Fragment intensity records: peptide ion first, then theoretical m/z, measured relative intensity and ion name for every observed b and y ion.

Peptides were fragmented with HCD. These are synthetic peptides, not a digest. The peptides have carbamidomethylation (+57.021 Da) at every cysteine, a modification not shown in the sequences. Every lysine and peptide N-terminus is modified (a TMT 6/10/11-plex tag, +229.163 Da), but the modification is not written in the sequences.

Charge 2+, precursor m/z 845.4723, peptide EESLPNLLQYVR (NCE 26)
<peaks>
	175.119 -> 45 "y1"
	274.187 -> 6 "y2"
	359.213 -> 40 "b1"
	437.251 -> 8 "y3"
	488.255 -> 48 "b2"
	565.309 -> 11 "y4"
	575.287 -> 29 "b3"
	678.393 -> 9 "y5"
	688.371 -> 100 "b4"
	791.477 -> 4 "y6"
	899.467 -> 14 "b6"
	905.520 -> 5 "y7"
	1002.573 -> 100 "y8"
	1012.551 -> 23 "b7"
	1115.657 -> 17 "y9"
	1125.635 -> 26 "b8"
	1202.689 -> 47 "y10"
	1253.694 -> 18 "b9"
	1331.732 -> 28 "y11"
	1416.757 -> 9 "b10"
	1515.826 -> 23 "b11"
</peaks>

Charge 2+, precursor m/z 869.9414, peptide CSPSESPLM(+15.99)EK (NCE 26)
<peaks>
	376.276 -> 59 "y1"
	390.201 -> 84 "b1"
	477.233 -> 100 "b2"
	505.318 -> 16 "y2"
	631.829 -> 8 "y9^2+"
	652.354 -> 15 "y3"
	661.318 -> 9 "b4"
	675.345 -> 16 "y10^2+"
	790.360 -> 69 "b5"
	877.392 -> 58 "b6"
	949.523 -> 48 "y6"
	1087.529 -> 15 "b8"
	1234.565 -> 9 "b9"
	1262.650 -> 58 "y9"
	1349.682 -> 29 "y10"
	1363.607 -> 23 "b10"
</peaks>

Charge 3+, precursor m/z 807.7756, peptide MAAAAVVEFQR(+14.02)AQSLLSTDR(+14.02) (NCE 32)
<peaks>
	189.135 -> 96 "y1"
	304.162 -> 5 "y2"
	361.211 -> 30 "b1"
	432.248 -> 15 "b2"
	492.241 -> 8 "y4"
	503.285 -> 14 "b3"
	574.322 -> 14 "b4"
	605.325 -> 7 "y5"
	645.359 -> 22 "b5"
	709.395 -> 11 "b11^2+"
	718.409 -> 5 "y6"
	725.394 -> 47 "y12^2+"
	744.428 -> 31 "b6"
	744.913 -> 3 "b12^2+"
	805.441 -> 15 "y7"
	808.943 -> 12 "b13^2+"
	839.450 -> 5 "y14^2+"
	843.496 -> 16 "b7"
	852.459 -> 14 "b14^2+"
	888.984 -> 8 "y15^2+"
	909.001 -> 17 "b15^2+"
	924.502 -> 16 "y16^2+"
	933.500 -> 9 "y8"
	960.021 -> 23 "y17^2+"
	965.543 -> 23 "b16^2+"
	972.539 -> 25 "b8"
	995.539 -> 21 "y18^2+"
	1004.537 -> 22 "y9"
	1009.059 -> 13 "b17^2+"
	1031.058 -> 43 "y19^2+"
	1117.096 -> 100 "b19^2+"
	1119.607 -> 6 "b9"
</peaks>